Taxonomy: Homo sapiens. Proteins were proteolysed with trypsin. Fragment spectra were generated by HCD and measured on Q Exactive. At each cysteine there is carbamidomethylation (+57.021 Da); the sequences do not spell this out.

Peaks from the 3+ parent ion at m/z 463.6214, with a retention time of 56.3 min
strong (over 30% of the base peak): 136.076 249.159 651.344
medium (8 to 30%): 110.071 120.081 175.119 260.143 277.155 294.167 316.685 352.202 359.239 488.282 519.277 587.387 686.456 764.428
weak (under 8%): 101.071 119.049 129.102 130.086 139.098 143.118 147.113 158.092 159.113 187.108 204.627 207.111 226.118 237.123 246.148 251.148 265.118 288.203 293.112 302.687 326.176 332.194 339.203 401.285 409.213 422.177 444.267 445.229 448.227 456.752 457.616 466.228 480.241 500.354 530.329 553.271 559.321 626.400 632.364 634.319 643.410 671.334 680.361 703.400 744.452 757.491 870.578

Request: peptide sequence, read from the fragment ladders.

The neutral mass of the precursor (m/z 463.6214, 3+) is 1387.842 Da.

y fragments, read from the C-terminus, starting with one water and one proton (19.018):
y1 175.119: +156.101 = R
y2 288.203: +113.084 = L/I
y3 401.285: +113.082 = L/I
y4 500.354: +99.069 = V
y5 587.387: +87.033 = S
y6 686.456: +99.069 = V
y7 757.491: +71.035 = A
y8 870.578: +113.087 = L/I
Spacing between the final y ion and MH+: 518.27 = unidentified residues

We read the b series from the N-terminus, starting from a proton (1.007):
b2 294.167: +293.160 = possibly H + R (order not shown)
b4 519.277: +225.110 = possibly P + Q (order not shown)
b5 632.364: +113.087 = L/I
b6 703.400: +71.036 = A

Together the steps give <293.160><225.110>LAVSVLLR, with each open stretch written as its mass. Leu and Ile weigh the same, so both are written L.

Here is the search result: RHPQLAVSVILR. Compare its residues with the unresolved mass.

RH weighs 293.160, for the gap of 293.160.
PQ weighs 225.111, for the gap of 225.110.
Peptide mass: 1387.841 Da (calculated).

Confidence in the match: 99%
Interpreted peaks: 587.387 = y5; 316.685 = b5++; 260.143 = b4++; 175.119 = y1; 686.456 = y6; 110.071 = imm(H); 294.167 = b2; 352.202 = b6++; 519.277 = b4; 757.491 = y7; 703.400 = b6; 401.285 = y3; 158.092 = y1-NH3; 500.354 = y4; 870.578 = y8; 288.203 = y2; 632.364 = b5; 187.108 = b3-H2O++; 101.071 = imm(Q); 339.203 = PQL internal; 457.616 = precursor-H2O+++
Probable second peptide in the scan: YLYEIAR (2+), giving 277.155 = b2; 359.239 = y3; 488.282 = y4; 651.344 = y5; 764.428 = y6